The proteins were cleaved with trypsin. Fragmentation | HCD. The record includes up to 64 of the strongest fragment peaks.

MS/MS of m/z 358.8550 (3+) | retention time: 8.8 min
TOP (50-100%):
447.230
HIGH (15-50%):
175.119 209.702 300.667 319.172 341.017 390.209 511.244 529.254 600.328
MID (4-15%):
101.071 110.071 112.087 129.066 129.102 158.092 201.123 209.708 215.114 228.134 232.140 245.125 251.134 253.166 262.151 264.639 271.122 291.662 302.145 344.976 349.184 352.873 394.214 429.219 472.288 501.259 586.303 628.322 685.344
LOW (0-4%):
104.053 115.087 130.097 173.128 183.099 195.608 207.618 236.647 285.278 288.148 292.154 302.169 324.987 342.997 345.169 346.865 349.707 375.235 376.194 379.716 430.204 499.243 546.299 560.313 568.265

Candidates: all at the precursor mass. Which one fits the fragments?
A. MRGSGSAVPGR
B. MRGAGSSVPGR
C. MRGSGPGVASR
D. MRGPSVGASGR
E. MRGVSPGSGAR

Answer: D

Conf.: very strong
Assignments: {"175.119": "y1+", "232.140": "y2+", "319.172": "y3+", "390.209": "y4+", "195.608": "y4++", "447.230": "y5+", "546.299": "y6+", "288.148": "b2+", "345.169": "b3+", "529.254": "b5+", "628.322": "b6+", "685.344": "b7+", "158.092": "y1-NH3+", "215.114": "y2-NH3+", "302.145": "y3-NH3+", "429.219": "y5-H2O+", "430.204": "y5-NH3+", "271.122": "b2-NH3+", "511.244": "b5-H2O+", "501.259": "a5+", "600.328": "a6+", "101.071": "internal-GA-CO", "129.066": "internal-GA", "228.134": "internal-VGA", "104.053": "imm(M)", "112.087": "imm(R-NH3)"}